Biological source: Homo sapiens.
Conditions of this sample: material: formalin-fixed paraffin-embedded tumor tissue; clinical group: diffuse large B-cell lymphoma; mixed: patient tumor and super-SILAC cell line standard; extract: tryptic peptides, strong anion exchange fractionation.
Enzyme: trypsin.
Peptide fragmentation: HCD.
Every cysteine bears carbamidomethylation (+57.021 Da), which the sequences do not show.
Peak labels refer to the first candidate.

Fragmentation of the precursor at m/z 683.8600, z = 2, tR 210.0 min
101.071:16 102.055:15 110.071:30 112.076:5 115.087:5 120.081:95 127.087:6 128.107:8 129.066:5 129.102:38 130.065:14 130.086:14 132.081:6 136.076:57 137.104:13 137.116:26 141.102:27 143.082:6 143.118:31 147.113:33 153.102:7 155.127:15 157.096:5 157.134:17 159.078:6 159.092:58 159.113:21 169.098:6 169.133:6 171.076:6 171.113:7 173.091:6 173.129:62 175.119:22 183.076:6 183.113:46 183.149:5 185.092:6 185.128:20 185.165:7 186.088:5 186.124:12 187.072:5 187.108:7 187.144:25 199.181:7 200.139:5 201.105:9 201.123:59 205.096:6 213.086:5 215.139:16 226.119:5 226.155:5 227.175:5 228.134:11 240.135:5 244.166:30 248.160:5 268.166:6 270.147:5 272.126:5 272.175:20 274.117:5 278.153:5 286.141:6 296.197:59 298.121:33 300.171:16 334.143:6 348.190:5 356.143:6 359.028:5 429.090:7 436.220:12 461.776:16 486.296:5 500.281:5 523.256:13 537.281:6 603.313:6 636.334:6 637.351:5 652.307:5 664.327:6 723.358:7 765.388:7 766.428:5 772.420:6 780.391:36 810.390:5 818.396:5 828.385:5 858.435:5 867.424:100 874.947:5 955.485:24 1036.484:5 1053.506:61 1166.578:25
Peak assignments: 147.113 is y1, 278.153 is y2, 436.220 is y4, 523.256 is y5, 636.334 is y6, 723.358 is y7, 780.391 is y8, 867.424 is y9, 1053.506 is y10, 1166.578 is y11, 201.123 is b2, 500.281 is b4, 129.102 is y1-H2O, 130.086 is y1-NH3, 1036.484 is y10-NH3, 183.113 is b2-H2O, 296.197 is b3-H2O, 173.129 is a2, 159.092 is imm W
Peptide call: VTLWSGSLSSAMK
Match probability: 0.99
Chemical formula: C60H99N15O19S | Monoisotopic mass: 1365.6962 Da | Error: +6.7 ppm | Cleavages seen: 10 of 12 | Organism: Homo sapiens | Residues the ladder does not order: V1-T2, S10-A11